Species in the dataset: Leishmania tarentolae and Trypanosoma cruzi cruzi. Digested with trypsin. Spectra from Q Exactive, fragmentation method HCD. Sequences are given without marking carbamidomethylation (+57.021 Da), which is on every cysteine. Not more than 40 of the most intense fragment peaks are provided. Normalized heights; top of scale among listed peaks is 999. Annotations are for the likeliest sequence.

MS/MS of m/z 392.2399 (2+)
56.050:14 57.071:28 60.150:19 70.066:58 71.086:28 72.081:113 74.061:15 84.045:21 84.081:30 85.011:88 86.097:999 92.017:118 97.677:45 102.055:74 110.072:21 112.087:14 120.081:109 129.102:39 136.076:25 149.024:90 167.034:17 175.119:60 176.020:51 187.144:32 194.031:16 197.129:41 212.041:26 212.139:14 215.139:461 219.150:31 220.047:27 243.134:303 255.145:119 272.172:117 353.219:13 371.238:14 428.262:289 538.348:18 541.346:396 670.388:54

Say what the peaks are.
175.119 = y1+ +R | 272.172 = y2+ +P | 371.238 = y3+ +V | 428.262 = y4+ +G | 541.346 = y5+ +I | 670.388 = y6+ +E | 243.134 = b2+ +LE | 255.145 = y2-NH3+ | 215.139 = a2+ | 197.129 = int. VP | 70.066 = immonium P | 72.081 = immonium V | 84.045 = immonium E-H2O | 86.097 = immonium L/I | 102.055 = immonium E | 112.087 = immonium R-NH3

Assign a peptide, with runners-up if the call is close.
LEIGVPR (99%)

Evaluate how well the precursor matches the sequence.
Computed m/z 392.2398, giving +0.3 ppm error.